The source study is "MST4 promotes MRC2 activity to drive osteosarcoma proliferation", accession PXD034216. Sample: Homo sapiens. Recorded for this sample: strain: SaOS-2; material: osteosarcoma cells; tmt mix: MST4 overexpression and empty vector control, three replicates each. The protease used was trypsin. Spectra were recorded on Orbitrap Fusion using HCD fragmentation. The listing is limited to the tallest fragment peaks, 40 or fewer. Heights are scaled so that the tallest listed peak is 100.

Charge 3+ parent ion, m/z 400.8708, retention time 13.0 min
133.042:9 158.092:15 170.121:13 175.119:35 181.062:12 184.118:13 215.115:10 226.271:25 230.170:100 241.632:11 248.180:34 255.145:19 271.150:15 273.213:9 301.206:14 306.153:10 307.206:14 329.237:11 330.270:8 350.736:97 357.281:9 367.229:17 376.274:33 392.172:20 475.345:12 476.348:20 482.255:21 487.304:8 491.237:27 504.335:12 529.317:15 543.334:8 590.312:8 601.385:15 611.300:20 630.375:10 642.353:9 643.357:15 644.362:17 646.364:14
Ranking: {"[TMT6plex]-HDEVVC[Carbamidomethyl]GR": 0.99}
Calculated mass: 1199.5920 Da
Mass error: -1.2 ppm
Matched intensity: 40%
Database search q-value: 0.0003
Organism: Homo sapiens
Precursor neutral mass: 1199.591 Da
Order taken from the database: C6-G7
Annotated peaks:
| m/z | ion |
|---|---|
| 175.119 | y_1 |
| 392.172 | y_3 |
| 491.237 | y_4 |
| 590.312 | y_5 |
| 367.229 | b_1 |
| 184.118 | b_1^2 |
| 482.255 | b_2 |
| 241.632 | b_2^2 |
| 611.300 | b_3 |
| 306.153 | b_3^2 |
| 158.092 | y_1-NH3 |
| 215.115 | y_2-NH3 |
| 133.042 | C(cam) immonium |
| 230.170 | whole tag |